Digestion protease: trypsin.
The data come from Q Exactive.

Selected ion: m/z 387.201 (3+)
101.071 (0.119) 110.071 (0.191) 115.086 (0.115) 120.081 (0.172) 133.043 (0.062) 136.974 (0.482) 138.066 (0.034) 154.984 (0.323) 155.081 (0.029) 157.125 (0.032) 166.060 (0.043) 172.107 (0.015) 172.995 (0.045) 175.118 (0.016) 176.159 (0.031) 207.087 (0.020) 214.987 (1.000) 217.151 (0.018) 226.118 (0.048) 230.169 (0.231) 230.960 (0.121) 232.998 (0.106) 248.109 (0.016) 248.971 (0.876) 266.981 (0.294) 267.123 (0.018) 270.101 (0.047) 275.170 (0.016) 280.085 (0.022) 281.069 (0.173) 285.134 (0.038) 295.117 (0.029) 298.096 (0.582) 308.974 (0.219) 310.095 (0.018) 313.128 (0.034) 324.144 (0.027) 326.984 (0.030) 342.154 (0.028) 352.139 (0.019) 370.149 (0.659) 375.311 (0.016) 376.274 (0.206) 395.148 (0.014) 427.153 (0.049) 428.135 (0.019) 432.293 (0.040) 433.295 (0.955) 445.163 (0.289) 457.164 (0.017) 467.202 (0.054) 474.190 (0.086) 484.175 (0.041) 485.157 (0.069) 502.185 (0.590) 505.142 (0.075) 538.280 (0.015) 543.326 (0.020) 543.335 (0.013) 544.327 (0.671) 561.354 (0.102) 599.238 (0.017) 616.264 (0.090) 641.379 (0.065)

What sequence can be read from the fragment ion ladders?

With m/z 387.201 and charge 3+, the precursor has a neutral mass of 1158.581 Da.

y series, read from the C-terminus, starting from water plus a proton (19.018):
y1 376.274: +357.256 = K(+229.16)
y2 433.295: +57.021 = G
y3 561.354: +128.059 = Q
The gap from the last y ion to the whole peptide (MH+) is 598.23, which corresponds to an open gap

b-ion series, N-terminus onward, starting at 1.007 (a proton):
b2 298.096: +297.089 = possibly C(+57.02) + H
b3 445.163: +147.067 = F
b4 502.185: +57.022 = G
b5 599.238: +97.053 = P
The whole peptide (MH+ - H2O) lies 542.34 above the last b ion, matching an open gap

So far the sequence reads [297.089]FGPQGK(+229.16), with masses in place of the unread parts.

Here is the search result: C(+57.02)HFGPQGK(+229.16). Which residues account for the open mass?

- C(+57.02)H: calculated 297.090, observed 297.089
The peptide's calculated mass is 1158.581 Da.

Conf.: 99%
Fragment assignments:
imm Q: 101.071
imm H: 110.071
imm F: 120.081
a1: 133.043
int GP: 155.081
y2 2+: 217.151
int PQ: 226.118
whole tag: 230.169
a2: 270.101
b2-H2O: 280.085
int HF: 285.134
b2: 298.096
int HFG: 342.154
y1: 376.274
b3-H2O: 427.153
y2: 433.295
b3: 445.163
a4: 474.190
b4-H2O: 484.175
b4: 502.185
y3-NH3: 544.327
y3: 561.354
b5: 599.238
y4-NH3: 641.379